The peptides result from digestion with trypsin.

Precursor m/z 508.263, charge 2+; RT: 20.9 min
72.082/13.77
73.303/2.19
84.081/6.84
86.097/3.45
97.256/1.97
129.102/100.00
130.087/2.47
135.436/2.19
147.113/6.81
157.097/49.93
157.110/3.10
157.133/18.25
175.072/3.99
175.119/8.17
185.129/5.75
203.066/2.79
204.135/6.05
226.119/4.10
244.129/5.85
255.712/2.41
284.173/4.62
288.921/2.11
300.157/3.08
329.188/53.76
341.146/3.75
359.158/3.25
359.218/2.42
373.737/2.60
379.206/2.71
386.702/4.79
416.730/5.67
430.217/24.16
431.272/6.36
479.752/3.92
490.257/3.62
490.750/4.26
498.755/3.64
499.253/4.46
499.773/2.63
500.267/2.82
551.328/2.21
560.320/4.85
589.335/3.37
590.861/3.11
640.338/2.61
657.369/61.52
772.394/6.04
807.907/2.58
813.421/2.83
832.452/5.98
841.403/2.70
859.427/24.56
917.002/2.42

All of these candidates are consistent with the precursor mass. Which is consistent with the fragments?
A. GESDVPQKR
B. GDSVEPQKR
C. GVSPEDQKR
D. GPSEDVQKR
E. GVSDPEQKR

Select E (GVSDPEQKR).

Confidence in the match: 99%
Marked peaks: imm. V at 72.082 | imm. K-NH3 at 84.081 | a2 at 129.102 | b2 at 157.097 | y1-H2O at 157.110 | int. SD-CO at 175.072 | y1 at 175.119 | int. SD at 203.066 | b3-H2O at 226.119 | b3 at 244.129 | y5 2+ at 329.188 | b4-H2O at 341.146 | b4 at 359.158 | y6 2+ at 386.702 | y7 2+ at 430.217 | y3 at 431.272 | y8 2+ at 479.752 | p-H2O 2+ at 499.253 | y4 at 560.320 | y5-NH3 at 640.338 | y5 at 657.369 | y6 at 772.394 | b8 at 841.403 | y7 at 859.427